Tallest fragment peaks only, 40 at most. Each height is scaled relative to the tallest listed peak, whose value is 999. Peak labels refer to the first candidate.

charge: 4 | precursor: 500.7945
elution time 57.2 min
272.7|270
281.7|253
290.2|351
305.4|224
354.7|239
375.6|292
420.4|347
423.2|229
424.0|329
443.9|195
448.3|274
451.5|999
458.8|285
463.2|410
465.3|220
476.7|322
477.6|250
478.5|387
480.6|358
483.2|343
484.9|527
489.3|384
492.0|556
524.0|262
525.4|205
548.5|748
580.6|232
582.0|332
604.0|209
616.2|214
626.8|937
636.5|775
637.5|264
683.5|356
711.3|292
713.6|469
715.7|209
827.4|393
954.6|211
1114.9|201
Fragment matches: y1 (451.5), y3 (636.5), y4++ (375.6), y5++ (443.9), y6++ (525.4), b2 (489.3), b4 (715.7), b6++ (476.7), b7 (1114.9), b8++ (626.8), b10++ (711.3), y3 isotope (637.5)
Rank 1: [+304.2071]-ALPEVHYHLGQK[+304.2071] 99%
Modified residues: a TMTpro tag on the N-terminus and a TMTpro tag on K12 | Error: -0.6 ppm | Intensity explained: 35% | Bond coverage: 8 of 11

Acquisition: The sample under study is from Homo sapiens. Proteome integral solubility alteration (PISA) thermal stability assays were used to find proteins whose thermostability changes with calcium, across human cell lysate, yeast lysate and mouse mitochondria. In these runs, HEK293T lysates treated with EGTA, calcium, magnesium or calcium plus magnesium were heated over a 42-62 °C gradient, and the soluble fractions were TMTpro-multiplexed and fractionated. HEK293T lysate mixed with EGTA, CaCl2, MgCl2 or both, heated 42-62 °C, soluble fraction collected; reduced, alkylated, SP3 cleanup, LysC/trypsin digestion, TMTpro labelling, fractionation; Orbitrap Eclipse LC-MS/MS. Conditions of this sample: strain: HEK293T; material: cell lysate, soluble fraction after heating; treatment: thermal gradient 42-62 °C (PISA). The proteins were cleaved with trypsin. Acquisition: CID on Orbitrap Eclipse. Low-resolution MS/MS; allow 0.5 m/z on fragment masses.